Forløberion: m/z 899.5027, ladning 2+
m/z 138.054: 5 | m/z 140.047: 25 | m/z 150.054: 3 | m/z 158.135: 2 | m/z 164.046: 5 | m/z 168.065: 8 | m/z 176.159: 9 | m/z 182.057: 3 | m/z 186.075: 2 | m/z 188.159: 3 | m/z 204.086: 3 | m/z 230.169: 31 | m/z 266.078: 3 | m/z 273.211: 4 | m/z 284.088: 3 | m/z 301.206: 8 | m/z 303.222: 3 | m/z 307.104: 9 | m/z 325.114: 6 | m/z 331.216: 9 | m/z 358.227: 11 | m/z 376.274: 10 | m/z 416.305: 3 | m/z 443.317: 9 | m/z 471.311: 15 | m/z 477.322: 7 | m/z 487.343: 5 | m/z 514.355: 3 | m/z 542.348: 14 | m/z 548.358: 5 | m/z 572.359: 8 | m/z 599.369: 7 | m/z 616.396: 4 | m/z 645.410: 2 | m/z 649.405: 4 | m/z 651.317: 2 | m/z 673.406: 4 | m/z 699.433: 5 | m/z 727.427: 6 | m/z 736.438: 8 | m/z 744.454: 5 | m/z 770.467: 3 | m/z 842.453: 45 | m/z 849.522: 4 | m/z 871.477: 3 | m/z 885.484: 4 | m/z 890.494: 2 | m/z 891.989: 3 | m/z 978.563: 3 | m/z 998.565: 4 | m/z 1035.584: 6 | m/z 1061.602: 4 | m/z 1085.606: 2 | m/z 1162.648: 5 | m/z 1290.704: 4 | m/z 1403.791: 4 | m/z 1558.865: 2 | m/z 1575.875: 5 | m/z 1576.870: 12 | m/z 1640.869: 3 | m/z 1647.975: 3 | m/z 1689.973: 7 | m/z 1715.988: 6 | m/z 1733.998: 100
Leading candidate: [+229.1629]-TLQTM[+15.9949]ELSTATK[+229.1629], fairly confident
Modified residues: a TMT 6/10/11-plex tag on the N-terminus, oxidation on M5 and a TMT 6/10/11-plex tag on K12; Chemical formula: C71[13C]8H138N16[15N]2O26S; Mass error: -2.8 ppm; Backbone bonds with an ion: 10 of 11; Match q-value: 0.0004; Protein match: K Homology domain-containing protein (NEMVEDRAFT_v1g211503, A7SFJ6); Residues: 153-164; Organism: Nematostella vectensis; Precursor neutral mass: 1796.991 Da; Residues the ladder does not order: L2-Q3
Labelled peaks:
m/z 138.054: 5 [?] | m/z 140.047: 25 [?] | m/z 150.054: 3 [?] | m/z 158.135: 2 [?] | m/z 164.046: 5 [?] | m/z 168.065: 8 [?] | m/z 176.159: 9 [?] | m/z 182.057: 3 [?] | m/z 186.075: 2 [?] | m/z 188.159: 3 [?] | m/z 204.086: 3 [?] | m/z 230.169: 31 [whole tag] | m/z 266.078: 3 [?] | m/z 273.211: 4 [?] | m/z 284.088: 3 [?] | m/z 301.206: 8 [?] | m/z 303.222: 3 [a1] | m/z 307.104: 9 [?] | m/z 325.114: 6 [?] | m/z 331.216: 9 [b1] | m/z 358.227: 11 [?] | m/z 376.274: 10 [y1] | m/z 416.305: 3 [a2] | m/z 443.317: 9 [?] | m/z 471.311: 15 [?] | m/z 477.322: 7 [y2] | m/z 487.343: 5 [?] | m/z 514.355: 3 [?] | m/z 542.348: 14 [?] | m/z 548.358: 5 [y3] | m/z 572.359: 8 [b3] | m/z 599.369: 7 [?] | m/z 616.396: 4 [?] | m/z 645.410: 2 [a4] | m/z 649.405: 4 [y4] | m/z 651.317: 2 [?] | m/z 673.406: 4 [b4] | m/z 699.433: 5 [?] | m/z 727.427: 6 [?] | m/z 736.438: 8 [y5] | m/z 744.454: 5 [?] | m/z 770.467: 3 [?] | m/z 842.453: 45 [?] | m/z 849.522: 4 [y6] | m/z 871.477: 3 [?] | m/z 885.484: 4 [b6-CH4SO] | m/z 890.494: 2 [parent-H2O++] | m/z 891.989: 3 [?] | m/z 978.563: 3 [y7] | m/z 998.565: 4 [b7-CH4SO] | m/z 1035.584: 6 [?] | m/z 1061.602: 4 [y8-CH4SO] | m/z 1085.606: 2 [b8-CH4SO] | m/z 1162.648: 5 [y9-CH4SO] | m/z 1290.704: 4 [y10-CH4SO] | m/z 1403.791: 4 [y11-CH4SO] | m/z 1558.865: 2 [?] | m/z 1575.875: 5 [?] | m/z 1576.870: 12 [?] | m/z 1640.869: 3 [?] | m/z 1647.975: 3 [?] | m/z 1689.973: 7 [?] | m/z 1715.988: 6 [?] | m/z 1733.998: 100 [?]

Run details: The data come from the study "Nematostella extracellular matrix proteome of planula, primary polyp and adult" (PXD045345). The sample was prepared from Nematostella vectensis. Conditions of this sample: material: decellularized mesoglea (extracellular matrix). The peptides result from digestion with trypsin. These spectra were measured on Q Exactive.